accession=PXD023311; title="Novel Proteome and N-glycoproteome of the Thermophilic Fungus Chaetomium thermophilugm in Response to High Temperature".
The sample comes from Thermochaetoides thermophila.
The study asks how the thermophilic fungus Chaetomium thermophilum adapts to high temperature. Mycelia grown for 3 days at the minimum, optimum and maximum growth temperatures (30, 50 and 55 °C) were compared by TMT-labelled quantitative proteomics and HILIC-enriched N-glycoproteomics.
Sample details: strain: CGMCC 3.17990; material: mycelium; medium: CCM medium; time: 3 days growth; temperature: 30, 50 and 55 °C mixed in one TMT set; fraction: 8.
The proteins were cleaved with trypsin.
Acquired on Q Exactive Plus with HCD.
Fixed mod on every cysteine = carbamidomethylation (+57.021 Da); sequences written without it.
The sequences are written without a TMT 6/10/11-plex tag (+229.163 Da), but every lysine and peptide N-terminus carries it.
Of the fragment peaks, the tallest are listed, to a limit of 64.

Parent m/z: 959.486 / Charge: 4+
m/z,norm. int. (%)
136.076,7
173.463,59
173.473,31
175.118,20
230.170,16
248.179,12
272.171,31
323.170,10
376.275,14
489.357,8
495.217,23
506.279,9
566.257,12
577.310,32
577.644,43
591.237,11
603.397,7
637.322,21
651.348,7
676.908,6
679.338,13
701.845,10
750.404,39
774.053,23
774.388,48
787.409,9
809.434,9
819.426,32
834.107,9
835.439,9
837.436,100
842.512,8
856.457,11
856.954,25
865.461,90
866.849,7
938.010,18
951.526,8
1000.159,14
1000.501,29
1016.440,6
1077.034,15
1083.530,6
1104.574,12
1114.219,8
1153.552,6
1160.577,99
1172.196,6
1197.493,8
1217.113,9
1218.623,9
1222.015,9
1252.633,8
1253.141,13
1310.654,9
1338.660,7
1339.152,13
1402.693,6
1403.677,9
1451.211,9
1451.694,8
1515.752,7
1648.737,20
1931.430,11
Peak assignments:
m/z 175.12: y1 +R
m/z 865.46: y13(2+)
m/z 577.31: y13(3+)
m/z 1160.58: y19(2+)
m/z 774.05: y19(3+)
m/z 1217.11: y20(2+) +L
m/z 1252.63: y21(2+) +A
m/z 1338.66: y23(2+) +GD
m/z 1451.21: y25(2+) +PQ
m/z 1000.16: y26(3+) +P
m/z 506.28: b2 +EF
m/z 637.32: b3 +M
m/z 750.40: b4 +L
m/z 837.44: b5 +S
m/z 1402.69: b11
m/z 1515.75: b12 +L
m/z 856.46: y13-H2O(2+)
m/z 856.95: y13-NH3(2+)
m/z 819.43: b5-H2O
m/z 323.17: internal PPQ
m/z 495.22: internal PPQGD
m/z 566.26: internal PPQGDA
m/z 591.24: internal PAGSYD
m/z 136.08: imm(Y)
m/z 230.17: whole tag
m/z 577.64: y13(3+) isotope
m/z 774.39: y19(3+) isotope
m/z 1000.50: y26(3+) isotope
m/z 1253.14: y21(2+) isotope
m/z 1339.15: y23(2+) isotope
Best candidate: EFMLSPPQGDALPAGSYDPGRDTYQAPPKDR (highly likely)
Mods: only the fixed ones; Calculated mass: 3833.9089 Da; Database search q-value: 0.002; Taxon: Chaetomium thermophilum; Order taken from the database: E1-F2, P7-Q8, G9-D10, P13-D18, P19-D30